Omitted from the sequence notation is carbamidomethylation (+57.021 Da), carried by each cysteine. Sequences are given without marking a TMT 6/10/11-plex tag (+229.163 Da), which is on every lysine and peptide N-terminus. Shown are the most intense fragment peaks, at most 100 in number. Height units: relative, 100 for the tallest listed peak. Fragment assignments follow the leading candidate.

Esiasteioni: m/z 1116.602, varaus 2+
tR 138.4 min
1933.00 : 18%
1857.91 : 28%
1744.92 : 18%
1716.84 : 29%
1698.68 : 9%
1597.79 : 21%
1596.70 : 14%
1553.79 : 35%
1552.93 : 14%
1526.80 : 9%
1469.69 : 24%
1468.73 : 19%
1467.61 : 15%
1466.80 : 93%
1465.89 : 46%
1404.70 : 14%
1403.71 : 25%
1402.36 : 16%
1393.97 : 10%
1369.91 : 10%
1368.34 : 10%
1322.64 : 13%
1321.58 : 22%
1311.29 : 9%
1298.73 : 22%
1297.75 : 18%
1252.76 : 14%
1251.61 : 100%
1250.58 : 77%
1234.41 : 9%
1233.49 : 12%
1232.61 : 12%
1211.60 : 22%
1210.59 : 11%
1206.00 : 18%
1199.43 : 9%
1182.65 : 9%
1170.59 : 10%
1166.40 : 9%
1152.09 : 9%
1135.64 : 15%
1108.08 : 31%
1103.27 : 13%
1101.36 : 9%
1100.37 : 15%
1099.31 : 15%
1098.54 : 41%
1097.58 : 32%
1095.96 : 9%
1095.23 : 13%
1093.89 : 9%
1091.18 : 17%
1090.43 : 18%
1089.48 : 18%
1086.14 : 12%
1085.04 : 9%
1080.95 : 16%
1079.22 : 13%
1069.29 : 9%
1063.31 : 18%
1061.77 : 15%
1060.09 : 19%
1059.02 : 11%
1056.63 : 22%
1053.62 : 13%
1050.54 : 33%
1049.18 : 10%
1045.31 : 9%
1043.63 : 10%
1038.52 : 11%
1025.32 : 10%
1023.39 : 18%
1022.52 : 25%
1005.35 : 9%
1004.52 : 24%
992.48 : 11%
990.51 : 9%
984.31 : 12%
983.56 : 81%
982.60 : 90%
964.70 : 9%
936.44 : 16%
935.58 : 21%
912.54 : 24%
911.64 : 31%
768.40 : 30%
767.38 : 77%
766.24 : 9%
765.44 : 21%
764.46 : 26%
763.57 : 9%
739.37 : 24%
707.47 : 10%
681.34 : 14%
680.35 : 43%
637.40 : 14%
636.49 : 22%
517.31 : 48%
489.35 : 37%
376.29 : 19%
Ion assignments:
982.60: y7
767.38: b5
1250.58: b10
517.31: b3
1465.89: y12
680.35: b4
489.35: y2
1097.58: y8
911.64: y6
1108.08: precursor-H2O++
768.40: b5 isotope
764.46: y5
1022.52: b8
1004.52: b8-H2O
739.37: a5
1321.58: b11
636.49: y3
935.58: b7
1468.73: b12
376.29: y1
1023.39: b8 isotope
1297.75: y10
1135.64: b9
681.34: b4 isotope
1596.70: b14
1552.93: y13
1322.64: b11 isotope
1232.61: b10-H2O
1233.49: b10-H2O isotope
1210.59: y9
707.47: y4
1005.35: b8-H2O isotope
Peptide: ASEYSPASLDAFGAFLK
How sure: near certain
Also possible: none close
Molecular formula: C98[13C]8H160N20[15N]2O30
Intensity explained: 42%
Bonds covered: 13 of 16
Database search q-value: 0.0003
Protein: Zinc finger protein with KRAB and SCAN domains 1 (ZKSCAN1, P17029)
Position in protein: 544-560
Protein's organism: Homo sapiens
Observed mass: 2231.189 Da
Order not fixed by the main ion series: A1-E3, P6-A7

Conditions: Sample origin: Homo sapiens. Conditions of this sample: fraction: 18. Peptides were produced with trypsin as the protease. Instrument: Orbitrap Fusion Lumos; fragmentation: CID. Fragment m/z values are accurate only to about 0.5.